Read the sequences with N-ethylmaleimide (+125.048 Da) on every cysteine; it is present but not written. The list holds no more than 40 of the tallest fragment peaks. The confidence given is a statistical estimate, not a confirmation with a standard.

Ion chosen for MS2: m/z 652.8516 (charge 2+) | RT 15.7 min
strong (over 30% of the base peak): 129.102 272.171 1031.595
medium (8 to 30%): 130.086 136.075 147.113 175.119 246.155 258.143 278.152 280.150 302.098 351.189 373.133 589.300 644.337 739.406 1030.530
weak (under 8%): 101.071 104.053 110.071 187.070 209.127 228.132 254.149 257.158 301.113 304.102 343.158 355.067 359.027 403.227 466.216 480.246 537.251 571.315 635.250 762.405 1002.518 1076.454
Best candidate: RAEITPAYGAQK
Reliability: 99%
Modified residues: none
Formula: C57H93N17O18
Monoisotopic mass: 1303.6884 Da
Backbone bonds with an ion: 6 of 11
Measured neutral mass: 1303.689 Da
Fragment annotation: 101.071 (imm Q), 129.102 (y1-H2O), 130.086 (y1-NH3), 136.075 (imm Y), 147.113 (y1), 257.158 (y2-H2O), 258.143 (y2-NH3), 403.227 (y4), 480.246 (b9 2+), 571.315 (b5), 644.337 (precursor-NH3 2+), 739.406 (b7), 1030.530 (b10)

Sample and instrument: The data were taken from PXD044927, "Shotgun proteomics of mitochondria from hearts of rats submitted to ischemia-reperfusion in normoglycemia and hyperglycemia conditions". Taxonomy: Rattus norvegicus. Conditions of this sample: material: cardiac mitochondria; treatment: ex vivo ischemia-reperfusion; medium: hyperglycemic Krebs-Henseleit buffer. Cleavage enzyme: trypsin. Acquisition was done on Q Exactive HF.